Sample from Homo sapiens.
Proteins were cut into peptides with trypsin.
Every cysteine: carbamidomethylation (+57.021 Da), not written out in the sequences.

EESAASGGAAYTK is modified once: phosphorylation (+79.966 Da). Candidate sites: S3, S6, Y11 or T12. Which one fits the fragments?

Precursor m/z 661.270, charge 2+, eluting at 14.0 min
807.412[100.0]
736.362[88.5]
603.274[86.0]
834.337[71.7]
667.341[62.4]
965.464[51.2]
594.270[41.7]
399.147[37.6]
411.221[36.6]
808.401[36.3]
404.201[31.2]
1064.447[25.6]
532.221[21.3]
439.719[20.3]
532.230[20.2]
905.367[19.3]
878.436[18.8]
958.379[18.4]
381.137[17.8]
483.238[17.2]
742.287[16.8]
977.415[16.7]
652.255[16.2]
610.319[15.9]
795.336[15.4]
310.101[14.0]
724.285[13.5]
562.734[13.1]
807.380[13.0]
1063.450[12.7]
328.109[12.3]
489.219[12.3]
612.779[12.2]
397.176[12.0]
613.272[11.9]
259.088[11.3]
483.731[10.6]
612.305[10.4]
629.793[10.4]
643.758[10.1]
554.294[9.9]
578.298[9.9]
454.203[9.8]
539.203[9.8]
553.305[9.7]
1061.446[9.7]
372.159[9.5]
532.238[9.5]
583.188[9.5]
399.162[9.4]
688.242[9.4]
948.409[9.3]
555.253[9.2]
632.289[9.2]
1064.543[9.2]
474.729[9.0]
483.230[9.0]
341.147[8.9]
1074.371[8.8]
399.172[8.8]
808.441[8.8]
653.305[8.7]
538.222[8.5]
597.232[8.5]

So it is S6: EESAAS[Phospho]GGAAYTK. Evidence: y8 at 834.337 and y9 at 905.367. Fits S6. Does not fit S3. S6 fits y3 at 411.221, y6 at 610.319 and y7 at 667.341; the alternative, Y11, fails to. A fit to y3 at 411.221, y6 at 610.319 and y7 at 667.341 is obtained with S6 and not with T12.

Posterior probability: 99%
Annotated peaks: 807.412: y9-H3PO4; 736.362: y8-H3PO4; 834.337: y8; 667.341: y7; 965.464: y11-H3PO4; 399.147: b4-H2O; 411.221: y3; 404.201: y9-H3PO4²⁺; 439.719: y10-H3PO4²⁺; 532.230: y11²⁺; 905.367: y9; 878.436: y10-H3PO4; 483.238: y11-H3PO4²⁺; 742.287: b9-H3PO4; 652.255: precursor-H2O²⁺; 610.319: y6; 1063.450: y11; 328.109: b3-H2O; 259.088: b2; 553.305: y5; 1074.371: b11